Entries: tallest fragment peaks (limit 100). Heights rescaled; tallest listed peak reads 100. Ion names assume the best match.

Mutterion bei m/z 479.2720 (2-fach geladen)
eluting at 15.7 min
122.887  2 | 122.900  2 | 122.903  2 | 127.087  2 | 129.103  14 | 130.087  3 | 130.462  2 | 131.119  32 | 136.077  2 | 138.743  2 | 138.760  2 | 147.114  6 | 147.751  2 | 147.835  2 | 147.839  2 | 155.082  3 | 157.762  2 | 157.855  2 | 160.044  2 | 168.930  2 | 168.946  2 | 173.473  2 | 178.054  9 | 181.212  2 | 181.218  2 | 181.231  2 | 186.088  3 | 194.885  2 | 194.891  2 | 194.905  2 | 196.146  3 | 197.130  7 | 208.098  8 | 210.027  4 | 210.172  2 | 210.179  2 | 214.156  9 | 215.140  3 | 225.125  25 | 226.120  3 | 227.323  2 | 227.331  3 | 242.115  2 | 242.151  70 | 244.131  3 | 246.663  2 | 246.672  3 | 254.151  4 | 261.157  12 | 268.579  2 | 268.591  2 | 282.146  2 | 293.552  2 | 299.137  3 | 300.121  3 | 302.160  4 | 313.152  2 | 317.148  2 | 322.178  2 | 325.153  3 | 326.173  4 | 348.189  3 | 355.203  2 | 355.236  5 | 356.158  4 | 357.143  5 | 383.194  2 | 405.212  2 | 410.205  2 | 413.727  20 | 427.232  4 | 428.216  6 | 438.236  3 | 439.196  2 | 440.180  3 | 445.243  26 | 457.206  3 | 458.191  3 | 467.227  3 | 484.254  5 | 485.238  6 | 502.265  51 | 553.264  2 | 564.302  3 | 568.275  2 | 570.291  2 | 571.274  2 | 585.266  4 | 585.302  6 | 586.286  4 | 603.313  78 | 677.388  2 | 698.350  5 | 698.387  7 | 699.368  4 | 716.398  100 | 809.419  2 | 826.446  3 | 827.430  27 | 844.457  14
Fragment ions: y(1) at 147.11, y(2) at 261.16, y(3) at 348.19, y(4) at 445.24, y(5) at 502.27, y(6) at 603.31, y(6)^2 at 302.16, y(7) at 716.40, y(8) at 844.46, b(2) at 242.15, b(3) at 355.24, y(1)-18 at 129.10, y(1)-17 at 130.09, y(2)-17 at 244.13, y(4)-18 at 427.23, y(4)-17 at 428.22, y(5)-18 at 484.25, y(5)-17 at 485.24, y(6)-18 at 585.30, y(6)-17 at 586.29, y(7)-18 at 698.39, y(7)-17 at 699.37, y(8)-18 at 826.45, y(8)-17 at 827.43, y(8)-18^2 at 413.73, b(2)-17 at 225.13, a(2) at 214.16, int(GP-28) at 127.09, int(GP) at 155.08, int(IT-18) at 197.13, int(IT) at 215.14, int(GPS) at 242.12, int(PSN) at 299.14, int(GPSN) at 356.16
Best candidate: IQITGPSNK (confidence 0.99)
Mods: none | Elemental formula: C41H72N12O14 | Calculated monoisotopic mass: 956.5291 Da | Error: +0.4 ppm | Bond coverage: 8 of 8 | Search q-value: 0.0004 | Neutral mass: 956.529 Da | Stretches of unproven order: none

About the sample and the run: Taxon: Candidatus Kuenenia stuttgartensis. The sample: run type: fraction series; strain: CSTR1; material: cell extract; extract: size exclusion fraction F4 (0.5 mL); fraction: F4. Digestion protease: trypsin. Fragmentation by HCD; spectra measured on Orbitrap Fusion.